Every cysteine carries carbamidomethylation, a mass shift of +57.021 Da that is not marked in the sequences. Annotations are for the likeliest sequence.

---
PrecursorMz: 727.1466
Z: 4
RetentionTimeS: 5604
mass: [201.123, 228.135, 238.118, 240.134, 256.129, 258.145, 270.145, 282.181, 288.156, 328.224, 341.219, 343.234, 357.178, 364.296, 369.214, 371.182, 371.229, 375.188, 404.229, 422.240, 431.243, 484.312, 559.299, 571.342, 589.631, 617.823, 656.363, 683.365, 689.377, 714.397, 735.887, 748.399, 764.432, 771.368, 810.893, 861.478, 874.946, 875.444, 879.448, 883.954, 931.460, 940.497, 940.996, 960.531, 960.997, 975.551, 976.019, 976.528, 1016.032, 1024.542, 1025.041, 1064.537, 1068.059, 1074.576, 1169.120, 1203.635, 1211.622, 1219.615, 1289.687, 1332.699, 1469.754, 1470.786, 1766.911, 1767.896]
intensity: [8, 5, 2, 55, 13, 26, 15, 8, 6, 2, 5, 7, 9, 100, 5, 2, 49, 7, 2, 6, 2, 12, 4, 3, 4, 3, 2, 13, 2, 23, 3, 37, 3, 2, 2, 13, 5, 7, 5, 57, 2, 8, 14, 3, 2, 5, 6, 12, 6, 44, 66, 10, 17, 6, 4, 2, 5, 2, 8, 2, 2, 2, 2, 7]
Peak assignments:
201.12  internal-IS
238.12  internal-SPA-H2O
240.13  b2-H2O
256.13  internal-SPA
258.15  b2
270.15  internal-ISS-H2O
282.18  internal-PAL
288.16  internal-ISS
343.23  a3
369.21  internal-LSPA
371.23  b3
375.19  internal-SSLS
404.23  y3-H2O
422.24  y3
484.31  b4
559.30  y4
571.34  b5
589.63  y14³⁺
683.37  y17³⁺
874.95  y14-H2O²⁺
875.44  y14-NH3²⁺
883.95  y14²⁺
940.50  y15²⁺
941.00  y15²⁺ M+1
975.55  y7
976.02  y16²⁺
976.53  y16²⁺ M+1
1016.03  y17-NH3²⁺
1024.54  y17²⁺
1025.04  y17²⁺ M+1
1068.06  y18²⁺
1211.62  y21²⁺
1219.62  y9
1332.70  y10
1469.75  y11
1766.91  y14
Rank 1: [Carbamyl]-TLLISSLSPALPAEHLEDRLFHQFK - firm
Formula: C133H209N35O38
Intensity explained: 66%
Cleavages seen: 15 of 24
Organism: Homo sapiens

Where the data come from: The biological material was derived from Homo sapiens. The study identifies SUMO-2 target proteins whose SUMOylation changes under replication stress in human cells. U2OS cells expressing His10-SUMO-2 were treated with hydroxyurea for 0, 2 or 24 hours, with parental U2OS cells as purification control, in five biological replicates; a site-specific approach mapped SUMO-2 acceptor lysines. Sample conditions: strain: U2OS; treatment: hydroxyurea; time: 24 h; extract: His10-SUMO-2 conjugate purification (denaturing). The protease used was trypsin. How were the ions fragmented? By HCD.